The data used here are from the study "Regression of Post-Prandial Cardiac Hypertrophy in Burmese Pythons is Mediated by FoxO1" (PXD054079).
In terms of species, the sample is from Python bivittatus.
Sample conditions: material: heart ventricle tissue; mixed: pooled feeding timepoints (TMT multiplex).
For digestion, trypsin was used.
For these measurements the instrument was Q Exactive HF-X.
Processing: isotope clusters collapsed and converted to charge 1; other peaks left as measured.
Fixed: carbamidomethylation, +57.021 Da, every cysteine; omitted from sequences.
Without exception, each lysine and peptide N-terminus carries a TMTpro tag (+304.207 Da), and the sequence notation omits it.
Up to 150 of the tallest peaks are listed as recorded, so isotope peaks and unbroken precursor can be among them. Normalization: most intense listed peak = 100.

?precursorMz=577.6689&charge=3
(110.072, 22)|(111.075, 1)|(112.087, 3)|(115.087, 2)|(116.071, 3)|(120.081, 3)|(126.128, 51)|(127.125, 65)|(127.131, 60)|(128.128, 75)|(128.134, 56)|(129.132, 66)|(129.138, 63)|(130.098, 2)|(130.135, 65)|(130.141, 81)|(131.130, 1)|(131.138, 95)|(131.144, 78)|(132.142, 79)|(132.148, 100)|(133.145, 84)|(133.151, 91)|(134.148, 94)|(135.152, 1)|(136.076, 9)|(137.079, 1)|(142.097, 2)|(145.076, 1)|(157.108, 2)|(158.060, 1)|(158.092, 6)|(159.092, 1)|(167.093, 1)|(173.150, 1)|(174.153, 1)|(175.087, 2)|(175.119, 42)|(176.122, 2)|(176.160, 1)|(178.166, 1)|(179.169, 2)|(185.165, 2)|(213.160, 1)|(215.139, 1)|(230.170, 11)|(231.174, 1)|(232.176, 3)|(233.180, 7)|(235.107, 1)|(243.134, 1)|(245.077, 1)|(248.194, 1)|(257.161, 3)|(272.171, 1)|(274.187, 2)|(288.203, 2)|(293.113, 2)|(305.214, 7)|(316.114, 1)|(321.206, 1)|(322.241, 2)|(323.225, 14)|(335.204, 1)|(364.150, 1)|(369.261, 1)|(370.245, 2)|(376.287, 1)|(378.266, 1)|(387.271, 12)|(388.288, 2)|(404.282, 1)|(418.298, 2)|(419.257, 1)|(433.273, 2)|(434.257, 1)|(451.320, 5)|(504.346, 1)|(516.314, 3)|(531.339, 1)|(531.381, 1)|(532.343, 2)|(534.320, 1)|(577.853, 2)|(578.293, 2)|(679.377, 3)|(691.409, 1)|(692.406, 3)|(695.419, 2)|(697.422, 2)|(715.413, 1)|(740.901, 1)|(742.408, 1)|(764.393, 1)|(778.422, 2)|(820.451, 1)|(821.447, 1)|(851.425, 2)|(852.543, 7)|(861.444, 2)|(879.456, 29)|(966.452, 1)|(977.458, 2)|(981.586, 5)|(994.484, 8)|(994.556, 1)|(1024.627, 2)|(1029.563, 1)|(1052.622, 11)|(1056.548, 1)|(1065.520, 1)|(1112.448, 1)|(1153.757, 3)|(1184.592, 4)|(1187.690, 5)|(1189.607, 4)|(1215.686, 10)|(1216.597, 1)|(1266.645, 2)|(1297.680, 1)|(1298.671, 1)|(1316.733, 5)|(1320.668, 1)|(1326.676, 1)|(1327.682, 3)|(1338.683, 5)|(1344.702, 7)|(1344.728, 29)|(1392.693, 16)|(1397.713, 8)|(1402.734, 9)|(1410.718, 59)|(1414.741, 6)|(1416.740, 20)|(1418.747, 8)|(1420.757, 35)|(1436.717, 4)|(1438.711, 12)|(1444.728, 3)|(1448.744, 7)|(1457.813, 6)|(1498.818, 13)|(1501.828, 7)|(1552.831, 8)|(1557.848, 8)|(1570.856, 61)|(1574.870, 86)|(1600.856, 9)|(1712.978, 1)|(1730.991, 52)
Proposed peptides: {"KDEAYELVR": "almost certain, 99%"}
Modified residues: only the fixed ones
Calculated mass: 1729.9860 Da
Mass error: -0.6 ppm
Explained intensity: 73%
Backbone bonds with an ion: 8 of 8
Protein's organism: Python bivittatus
Observed mass: 1729.985 Da
Ions assigned: imm(R-NH3) 112.09, reporter ion 126.13, reporter ion 127.13, reporter ion 127.13, reporter ion 128.13, reporter ion 128.13, reporter ion 129.13, reporter ion 129.14, reporter ion 130.14, reporter ion 130.14, reporter ion 131.13, reporter ion 131.14, reporter ion 131.14, reporter ion 132.14, reporter ion 132.15, reporter ion 133.15, reporter ion 133.15, reporter ion 134.15, reporter ion 135.15, imm(Y) 136.08, imm(Y) isotope 137.08, y1-H2O 157.11, y1-NH3 158.09, y1 175.12, y1 isotope 176.12, y2-NH3 257.16, y2 274.19, cleaved tag 305.21, DEA internal 316.11, EAY internal 364.15, b1 2+ 369.26, y3-NH3 370.25, y3 387.27, y4 516.31, y5 679.38, b2 852.54, y7-H2O 861.44, y7 879.46, y8-NH3 977.46, b3 981.59, y8 994.48, a4 1024.63, b4 1052.62, a5 1187.69, b5 1215.69, a6 1316.73, b6 1344.73, b7 1457.81, precursor 1730.99